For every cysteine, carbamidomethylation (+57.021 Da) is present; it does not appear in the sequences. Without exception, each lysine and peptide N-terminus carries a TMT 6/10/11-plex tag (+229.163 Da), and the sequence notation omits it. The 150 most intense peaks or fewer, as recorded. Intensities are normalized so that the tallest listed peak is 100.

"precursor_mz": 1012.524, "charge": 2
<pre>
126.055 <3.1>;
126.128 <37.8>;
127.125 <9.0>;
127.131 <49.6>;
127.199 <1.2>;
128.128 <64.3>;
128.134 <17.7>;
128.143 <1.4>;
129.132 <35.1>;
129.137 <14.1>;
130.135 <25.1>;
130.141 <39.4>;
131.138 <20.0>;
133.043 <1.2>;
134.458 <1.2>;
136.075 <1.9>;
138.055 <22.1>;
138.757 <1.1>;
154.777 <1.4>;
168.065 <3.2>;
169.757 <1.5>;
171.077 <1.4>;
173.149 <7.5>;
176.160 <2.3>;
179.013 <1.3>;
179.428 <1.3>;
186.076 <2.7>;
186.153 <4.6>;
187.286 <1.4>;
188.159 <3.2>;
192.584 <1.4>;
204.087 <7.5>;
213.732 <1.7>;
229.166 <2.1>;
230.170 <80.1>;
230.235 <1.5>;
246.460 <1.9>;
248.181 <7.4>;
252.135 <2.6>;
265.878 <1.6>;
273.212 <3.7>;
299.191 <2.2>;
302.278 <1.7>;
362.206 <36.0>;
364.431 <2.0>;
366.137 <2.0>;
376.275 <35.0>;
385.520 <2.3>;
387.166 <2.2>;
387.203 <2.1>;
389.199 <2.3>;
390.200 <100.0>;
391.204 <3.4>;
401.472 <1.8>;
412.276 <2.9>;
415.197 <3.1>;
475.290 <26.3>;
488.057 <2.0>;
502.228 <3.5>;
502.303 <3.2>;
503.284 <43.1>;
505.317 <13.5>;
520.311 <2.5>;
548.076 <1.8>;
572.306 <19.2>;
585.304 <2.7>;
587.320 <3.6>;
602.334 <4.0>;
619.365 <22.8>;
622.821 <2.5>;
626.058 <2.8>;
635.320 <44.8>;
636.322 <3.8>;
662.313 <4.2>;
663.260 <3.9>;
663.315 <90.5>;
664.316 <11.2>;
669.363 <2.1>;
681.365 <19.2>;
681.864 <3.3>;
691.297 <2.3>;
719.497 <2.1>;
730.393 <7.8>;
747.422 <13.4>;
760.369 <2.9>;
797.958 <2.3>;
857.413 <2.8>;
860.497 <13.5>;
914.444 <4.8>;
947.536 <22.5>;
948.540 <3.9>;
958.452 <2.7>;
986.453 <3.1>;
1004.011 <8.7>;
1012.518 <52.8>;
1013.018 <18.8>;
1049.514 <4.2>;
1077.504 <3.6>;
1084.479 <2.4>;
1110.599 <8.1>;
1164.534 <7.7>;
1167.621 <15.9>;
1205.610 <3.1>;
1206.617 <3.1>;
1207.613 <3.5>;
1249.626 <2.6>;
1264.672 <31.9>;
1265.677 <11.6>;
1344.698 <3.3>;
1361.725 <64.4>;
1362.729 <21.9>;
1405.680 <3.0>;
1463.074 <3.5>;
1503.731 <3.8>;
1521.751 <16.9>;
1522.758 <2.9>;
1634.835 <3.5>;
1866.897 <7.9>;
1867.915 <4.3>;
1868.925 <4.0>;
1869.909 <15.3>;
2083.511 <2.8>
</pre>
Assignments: reporter ion = 126.128, reporter ion = 127.125, reporter ion = 127.131, reporter ion = 128.128, reporter ion = 128.134, reporter ion = 128.143, reporter ion = 129.132, reporter ion = 129.137, reporter ion = 130.135, reporter ion = 130.141, reporter ion = 131.138, imm C(cam) = 133.043, imm Y = 136.075, tag ion = 230.170, int PPG = 252.135, a1+ = 362.206, y1+ = 376.275, b1+ = 390.200, b1+ iso1 = 391.204, int PPGY = 415.197, a2+ = 475.290, int PPGYS = 502.228, b2+ = 503.284, y2+ = 505.317, y3-NH3+ = 602.334, y3+ = 619.365, a3+ = 635.320, a3+ iso1 = 636.322, b3+ = 663.315, b3+ iso1 = 664.316, y10++ = 681.365, y10++ iso1 = 681.864, y4-NH3+ = 730.393, y4+ = 747.422, b4+ = 760.369, b5+ = 857.413, y5+ = 860.497, b6+ = 914.444, y6+ = 947.536, y6+ iso1 = 948.540, parent-NH3++ = 1004.011, parent++ = 1012.518, parent++ iso1 = 1013.018, a7+ = 1049.514, b7+ = 1077.504, y7+ = 1110.599, b8+ = 1164.534, y8+ = 1167.621, y9+ = 1264.672, y9+ iso1 = 1265.677, y10-NH3+ = 1344.698, y10+ = 1361.725, y10+ iso1 = 1362.729, b10+ = 1405.680, y11-H2O+ = 1503.731, y11+ = 1521.751, y11+ iso1 = 1522.758, y12+ = 1634.835
Hits: {"CICPPGYSLQNEK": "99%"}
Modified residues: only the fixed ones | Chemical formula: C82[13C]8H144N20[15N]2O26S2 | Theoretical neutral mass: 2023.0273 Da | Bonds covered: 12 of 12 | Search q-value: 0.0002 | Protein's organism: Homo sapiens | Observed mass: 2023.033 Da | Stretches of unproven order: none

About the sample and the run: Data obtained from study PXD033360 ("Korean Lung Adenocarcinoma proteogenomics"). The analysed material came from Homo sapiens. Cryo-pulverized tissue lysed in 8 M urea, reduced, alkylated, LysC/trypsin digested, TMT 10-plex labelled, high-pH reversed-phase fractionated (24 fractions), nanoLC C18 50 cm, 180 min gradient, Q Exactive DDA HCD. Recorded for this sample: material: lung tissue; clinical group: never-smoker lung adenocarcinoma without EGFR or ALK alteration; extract: tryptic peptides, high-pH reversed-phase fraction, global proteome; fraction: 1. Cleaved with trypsin. The instrument was Q Exactive, and the fragmentation method was HCD.